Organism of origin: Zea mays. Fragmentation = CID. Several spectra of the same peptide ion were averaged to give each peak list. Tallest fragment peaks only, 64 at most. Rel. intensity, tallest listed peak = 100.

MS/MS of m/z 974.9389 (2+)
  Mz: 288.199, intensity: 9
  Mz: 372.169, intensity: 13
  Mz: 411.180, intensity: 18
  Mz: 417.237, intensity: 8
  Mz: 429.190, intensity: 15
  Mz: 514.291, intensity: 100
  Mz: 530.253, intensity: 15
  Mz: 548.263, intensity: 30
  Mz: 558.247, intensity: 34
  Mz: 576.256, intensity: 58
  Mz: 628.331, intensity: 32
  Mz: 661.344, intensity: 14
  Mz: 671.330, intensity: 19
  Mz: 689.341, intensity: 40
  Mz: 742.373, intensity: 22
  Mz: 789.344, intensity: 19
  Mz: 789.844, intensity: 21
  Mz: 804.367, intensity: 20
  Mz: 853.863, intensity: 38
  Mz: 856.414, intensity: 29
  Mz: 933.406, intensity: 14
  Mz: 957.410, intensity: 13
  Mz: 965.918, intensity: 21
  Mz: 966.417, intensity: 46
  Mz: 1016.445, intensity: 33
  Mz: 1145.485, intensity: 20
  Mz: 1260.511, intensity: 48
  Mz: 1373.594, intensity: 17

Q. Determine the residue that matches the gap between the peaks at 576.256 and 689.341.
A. Delta = 113.085; match: leucine or isoleucine (L/I) (residue mass 113.084).

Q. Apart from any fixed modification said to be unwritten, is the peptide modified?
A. Yes (carbamidomethylation on C9).

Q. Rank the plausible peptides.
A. EIEGFIDEC[Carbamidomethyl]NNNPELR (99%)

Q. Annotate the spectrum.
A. [(288.199, "y2"), (417.237, "y3"), (514.291, "y4"), (628.331, "y5"), (742.373, "y6"), (856.414, "y7"), (1016.445, "y8"), (1145.485, "y9"), (1260.511, "y10"), (1373.594, "y11"), (789.344, "y13++"), (853.863, "y14++"), (372.169, "b3"), (429.190, "b4"), (576.256, "b5"), (689.341, "b6"), (804.367, "b7"), (933.406, "b8"), (411.180, "b4-H2O"), (558.247, "b5-H2O"), (671.330, "b6-H2O"), (548.263, "a5"), (661.344, "a6"), (965.918, "parent-H2O++"), (966.417, "parent-NH3++"), (789.844, "y13++ 13C")]

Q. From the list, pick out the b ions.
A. b3, b4, b5, b6, b7 and b8.

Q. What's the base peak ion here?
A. The identity of the m/z 514.291 peak is y4: the last 4 residues (PELR), charge 1+.

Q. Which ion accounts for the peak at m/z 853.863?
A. m/z 853.863 = y14++; the last 14 residues (EGFIDECNNNPELR), charge 2+.